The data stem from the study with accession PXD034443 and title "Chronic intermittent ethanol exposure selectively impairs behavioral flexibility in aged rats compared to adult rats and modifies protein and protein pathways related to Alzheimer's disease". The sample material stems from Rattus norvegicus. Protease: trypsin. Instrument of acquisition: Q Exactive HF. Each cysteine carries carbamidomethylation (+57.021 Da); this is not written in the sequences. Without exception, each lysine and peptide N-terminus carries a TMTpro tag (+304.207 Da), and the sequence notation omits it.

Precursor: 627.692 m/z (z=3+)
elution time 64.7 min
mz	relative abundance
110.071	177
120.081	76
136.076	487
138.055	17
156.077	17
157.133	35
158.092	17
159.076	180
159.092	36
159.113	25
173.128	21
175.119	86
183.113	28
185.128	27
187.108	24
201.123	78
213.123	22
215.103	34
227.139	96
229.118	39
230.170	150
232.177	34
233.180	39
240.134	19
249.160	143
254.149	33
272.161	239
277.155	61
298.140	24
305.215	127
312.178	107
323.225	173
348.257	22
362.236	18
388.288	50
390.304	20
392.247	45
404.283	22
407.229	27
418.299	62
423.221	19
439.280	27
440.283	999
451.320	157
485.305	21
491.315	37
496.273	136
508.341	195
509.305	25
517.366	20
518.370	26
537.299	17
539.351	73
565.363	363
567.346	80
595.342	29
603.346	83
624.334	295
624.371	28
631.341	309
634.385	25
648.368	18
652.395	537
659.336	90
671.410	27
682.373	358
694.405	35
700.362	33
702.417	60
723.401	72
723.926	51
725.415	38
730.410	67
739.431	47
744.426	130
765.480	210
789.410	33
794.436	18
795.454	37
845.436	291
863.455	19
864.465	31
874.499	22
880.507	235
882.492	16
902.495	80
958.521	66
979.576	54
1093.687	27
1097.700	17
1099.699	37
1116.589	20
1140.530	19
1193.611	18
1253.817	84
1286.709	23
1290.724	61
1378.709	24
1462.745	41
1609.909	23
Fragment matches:
451.320: y1+
508.341: y2+
565.363: y3+
652.395: y4+
765.480: y5+
880.507: y6+
979.576: y7+
392.247: b1+
739.431: b4+
902.495: b5+
1116.589: b7+
491.315: y2-NH3+
634.385: y4-H2O+
874.499: a5+
136.076: Imm-Y
305.215: intact tag
First choice: SALYYVDLSGGK
Confidence: 0.99
Alternatives: none close
Modifications: only the fixed ones
Monoisotopic mass: 1880.0541 Da
Cleavages seen: 9 of 11
Protein: Acylamino-acid-releasing enzyme (Apeh, P13676)
Residues: 280-291
Species: Rattus norvegicus
Precursor neutral mass: 1880.054 Da
Order not fixed by the main ion series: A2-Y4